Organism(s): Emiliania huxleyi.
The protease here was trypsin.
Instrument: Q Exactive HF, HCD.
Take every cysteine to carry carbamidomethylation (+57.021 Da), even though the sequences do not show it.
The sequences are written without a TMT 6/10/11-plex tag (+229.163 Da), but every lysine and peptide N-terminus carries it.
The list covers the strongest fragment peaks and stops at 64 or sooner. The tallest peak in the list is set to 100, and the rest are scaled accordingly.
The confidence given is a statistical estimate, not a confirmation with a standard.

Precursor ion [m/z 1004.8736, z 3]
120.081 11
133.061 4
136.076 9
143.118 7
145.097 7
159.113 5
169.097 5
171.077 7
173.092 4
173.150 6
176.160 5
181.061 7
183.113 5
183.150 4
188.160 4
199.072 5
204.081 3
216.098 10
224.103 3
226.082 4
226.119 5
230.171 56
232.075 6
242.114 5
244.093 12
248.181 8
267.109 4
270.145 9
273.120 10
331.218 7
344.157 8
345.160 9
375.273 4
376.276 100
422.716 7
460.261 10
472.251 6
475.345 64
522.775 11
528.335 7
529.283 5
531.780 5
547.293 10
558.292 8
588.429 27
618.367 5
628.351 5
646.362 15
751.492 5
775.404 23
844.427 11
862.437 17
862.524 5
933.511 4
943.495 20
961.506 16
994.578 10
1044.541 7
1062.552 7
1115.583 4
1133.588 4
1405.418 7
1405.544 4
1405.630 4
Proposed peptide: TESVESVTAGNTCALVGIDQYIVK 99%
Error: +3.3 ppm
Annotated peaks:
136.076  Imm-Y
145.097  internal-TA-CO
173.092  internal-TA
204.081  internal-CA-CO
216.098  internal-NT
230.171  cleaved tag
232.075  internal-CA
244.093  internal-DQ
273.120  internal-GNT
331.218  b1
344.157  internal-TAGN
345.160  internal-CAL
376.276  y1
460.261  b2
475.345  y2
529.283  b3-H2O
547.293  b3
588.429  y3
618.367  a4
628.351  b4-H2O
646.362  b4
751.492  y4
775.404  b5
844.427  b6-H2O
862.437  b6
862.524  y5-NH3
933.511  a7
943.495  b7-H2O
961.506  b7
994.578  y6
1044.541  b8-H2O
1062.552  b8
1115.583  b9-H2O
1133.588  b9